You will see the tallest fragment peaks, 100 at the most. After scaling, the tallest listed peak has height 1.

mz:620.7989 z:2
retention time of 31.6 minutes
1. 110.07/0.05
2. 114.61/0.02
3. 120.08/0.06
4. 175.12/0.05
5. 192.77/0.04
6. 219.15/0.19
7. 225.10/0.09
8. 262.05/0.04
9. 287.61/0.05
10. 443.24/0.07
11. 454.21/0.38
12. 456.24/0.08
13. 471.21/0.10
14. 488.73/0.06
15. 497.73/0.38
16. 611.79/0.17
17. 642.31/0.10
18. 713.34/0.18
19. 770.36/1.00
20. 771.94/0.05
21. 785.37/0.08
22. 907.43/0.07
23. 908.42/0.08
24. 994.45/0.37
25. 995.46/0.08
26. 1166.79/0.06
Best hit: FVSHGAGEHSGR [99%]
Modified residues: none
Calculated mass: 1239.5745 Da
Precursor mass error: +7.1 ppm
Intensity explained: 85%
Backbone bonds with an ion: 7 of 11
Protein match: Monoglyceride lipase (MGLL, Q99685)
Location: 46-57
Taxon: Homo sapiens
Neutral mass: 1239.583 Da
Order not fixed by the main ion series: F1-V2, G7-E8, H9-G11
Peak identities: 175.12 (y1+) | 456.24 (y4+) | 642.31 (y6+) | 713.34 (y7+) | 770.36 (y8+) | 907.43 (y9+) | 454.21 (y9++) | 994.45 (y10+) | 497.73 (y10++) | 785.37 (b8+) | 488.73 (y10-H2O++) | 219.15 (a2+) | 611.79 (p-H2O++) | 225.10 (int SH) | 110.07 (imm H) | 120.08 (imm F)

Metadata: Species of origin: Homo sapiens. Peptide fragmentation: HCD.